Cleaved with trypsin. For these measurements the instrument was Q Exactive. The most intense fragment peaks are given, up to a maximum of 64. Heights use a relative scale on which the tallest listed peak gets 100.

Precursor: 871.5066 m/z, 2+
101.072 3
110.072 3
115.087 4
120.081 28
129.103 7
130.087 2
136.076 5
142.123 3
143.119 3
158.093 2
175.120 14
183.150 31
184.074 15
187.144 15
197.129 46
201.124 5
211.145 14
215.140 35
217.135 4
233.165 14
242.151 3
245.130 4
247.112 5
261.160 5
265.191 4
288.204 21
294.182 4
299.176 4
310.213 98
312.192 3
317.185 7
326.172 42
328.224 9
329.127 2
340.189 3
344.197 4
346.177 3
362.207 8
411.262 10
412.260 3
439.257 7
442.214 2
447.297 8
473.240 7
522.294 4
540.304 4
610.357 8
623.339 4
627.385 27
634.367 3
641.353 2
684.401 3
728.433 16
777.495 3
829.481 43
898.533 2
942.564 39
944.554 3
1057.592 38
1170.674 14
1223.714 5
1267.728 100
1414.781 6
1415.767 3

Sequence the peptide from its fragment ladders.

The precursor ion (m/z 871.5066, charge 2+) has a neutral mass of 1740.999 Da.

y series read C-terminus first; origin at water plus a proton (19.018):
y1 175.120: +156.102 = R
y2 288.204: +113.084 = L/I
y ion 627.385: +339.181 = a stretch that the mass alone does not identify
y ion 728.433: +101.048 = T
y ion 829.481: +101.048 = T
y ion 942.564: +113.083 = L/I
y ion 1057.592: +115.028 = D
y ion 1170.674: +113.082 = L/I
y ion 1267.728: +97.054 = P
Last y ion to MH+: 474.28 = a stretch that the mass alone does not identify

b ions read from the N-terminal end; the starting point is a proton (1.007):
b2 215.140: +214.133 = a gap that could be L/I + T
b3 328.224: +113.084 = L/I

Across the two ladders, b 328.224 to the complement of y 1267.728: 147.06 = F

These singly charged ions give only part of the sequence: <gap 214.133>LFPLDLTT<gap 339.181>LR. L is written for L/I.

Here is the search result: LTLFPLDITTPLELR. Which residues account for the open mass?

LT weighs 214.132, for the gap of 214.133.
PLE weighs 339.179, for the gap of 339.181.
Peptide mass: 1741.003 Da (calculated).

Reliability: confident, 99%
Ions assigned: Imm-F = 120.081; y1-NH3+ = 158.093; y1+ = 175.120; internal-PL-CO = 183.150; a2+ = 187.144; b2-H2O+ = 197.129; internal-PL = 211.145; b2+ = 215.140; internal-FP-CO = 217.135; internal-LF-CO = 233.165; internal-FP = 245.130; internal-LF = 261.160; y2+ = 288.204; internal-TPL-H2O = 294.182; b3-H2O+ = 310.213; internal-TPL = 312.192; internal-PLD = 326.172; b3+ = 328.224; internal-PLE = 340.189; internal-TLF-H2O = 344.197; internal-TLF = 362.207; internal-PLDI = 439.257; internal-FPLD = 473.240; internal-PLDIT = 540.304; y5-NH3+ = 610.357; y5+ = 627.385; y11++ = 634.367; internal-PLDITT = 641.353; y6+ = 728.433; y7+ = 829.481; y8+ = 942.564; y9+ = 1057.592; y10+ = 1170.674; y11+ = 1267.728